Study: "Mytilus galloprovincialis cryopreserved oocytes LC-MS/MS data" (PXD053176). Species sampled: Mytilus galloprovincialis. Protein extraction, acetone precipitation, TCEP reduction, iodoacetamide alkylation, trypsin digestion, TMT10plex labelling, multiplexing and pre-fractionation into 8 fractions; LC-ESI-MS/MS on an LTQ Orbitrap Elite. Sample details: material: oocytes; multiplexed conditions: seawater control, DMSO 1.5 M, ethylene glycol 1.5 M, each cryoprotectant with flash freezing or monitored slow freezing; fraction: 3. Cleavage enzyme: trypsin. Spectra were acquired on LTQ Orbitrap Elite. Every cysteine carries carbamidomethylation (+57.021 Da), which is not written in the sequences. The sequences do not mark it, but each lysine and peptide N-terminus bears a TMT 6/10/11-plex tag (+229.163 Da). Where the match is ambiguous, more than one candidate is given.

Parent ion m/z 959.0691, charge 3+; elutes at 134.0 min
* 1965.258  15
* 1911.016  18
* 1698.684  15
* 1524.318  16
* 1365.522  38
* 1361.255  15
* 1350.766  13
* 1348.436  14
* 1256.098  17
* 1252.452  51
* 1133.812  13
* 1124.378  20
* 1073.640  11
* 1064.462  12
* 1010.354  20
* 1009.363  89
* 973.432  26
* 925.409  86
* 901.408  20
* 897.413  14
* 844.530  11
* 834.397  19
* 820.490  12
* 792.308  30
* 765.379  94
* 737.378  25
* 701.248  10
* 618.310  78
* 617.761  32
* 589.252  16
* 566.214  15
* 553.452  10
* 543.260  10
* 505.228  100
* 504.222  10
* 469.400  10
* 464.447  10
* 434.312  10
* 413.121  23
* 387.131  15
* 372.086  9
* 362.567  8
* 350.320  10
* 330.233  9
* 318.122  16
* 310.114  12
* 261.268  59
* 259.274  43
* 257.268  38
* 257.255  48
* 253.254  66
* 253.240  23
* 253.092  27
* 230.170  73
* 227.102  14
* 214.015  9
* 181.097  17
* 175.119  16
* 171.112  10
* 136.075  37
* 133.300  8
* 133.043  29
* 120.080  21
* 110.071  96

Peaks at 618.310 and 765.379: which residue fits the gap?
Measured gap 147.069 versus residue mass 147.068: a match to phenylalanine (F).

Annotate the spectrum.
175.119 y1
566.214 y4
792.308 y6
1009.363 y8
1124.378 y9
1252.452 y11
1365.522 y12
1698.684 y15
505.228 b2
618.310 b3
765.379 b4
925.409 b5
589.252 b7++
617.761 b8++
318.122 y2-NH3
897.413 a5
171.112 internal-LG
227.102 internal-PE
253.092 internal-HD
310.114 internal-HDG
387.131 internal-CPE
413.121 internal-CHD
110.071 immonium H
120.080 immonium F
133.043 immonium C(cam)
136.075 immonium Y
230.170 whole tag

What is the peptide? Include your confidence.
* CN[Deamidated]LFCHDGYILGAN[Deamidated]GCPECACR | almost certain, 99%

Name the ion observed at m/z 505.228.
m/z 505.228 is labelled b2, which refers to the first 2 residues (CN), charge 1+.

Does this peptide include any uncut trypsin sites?
The peptide contains none.

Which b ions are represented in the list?
b2, b3, b4, b5, b7 and b8.

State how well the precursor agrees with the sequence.
The m/z should be 959.0691 in theory, so the error is 0.0 ppm.